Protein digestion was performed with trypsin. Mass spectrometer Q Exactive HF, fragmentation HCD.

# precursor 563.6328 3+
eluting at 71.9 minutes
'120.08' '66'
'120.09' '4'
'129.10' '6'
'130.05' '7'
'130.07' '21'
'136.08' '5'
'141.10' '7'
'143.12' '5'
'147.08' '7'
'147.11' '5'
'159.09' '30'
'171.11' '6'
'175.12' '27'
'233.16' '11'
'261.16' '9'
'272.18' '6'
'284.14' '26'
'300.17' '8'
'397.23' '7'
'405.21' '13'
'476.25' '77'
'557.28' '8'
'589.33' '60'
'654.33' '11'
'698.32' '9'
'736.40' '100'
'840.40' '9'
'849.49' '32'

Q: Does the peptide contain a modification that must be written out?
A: No, there is none to report.

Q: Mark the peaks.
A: 120.08 (imm. F); 159.09 (imm. W); 175.12 (y1); 233.16 (int IF-CO); 261.16 (int IF); 272.18 (a2); 284.14 (int PW); 300.17 (b2); 397.23 (int PWI); 405.21 (y3); 476.25 (y4); 557.28 (b5); 589.33 (y5); 654.33 (b6); 736.40 (y6); 840.40 (b7); 849.49 (y7)

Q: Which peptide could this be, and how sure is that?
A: IWADAPWIFLATER (very high)

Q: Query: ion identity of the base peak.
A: At m/z 736.40 the ion is y6, which denotes the last 6 residues (FLATER), charge 1+.

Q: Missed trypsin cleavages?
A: Count: 0.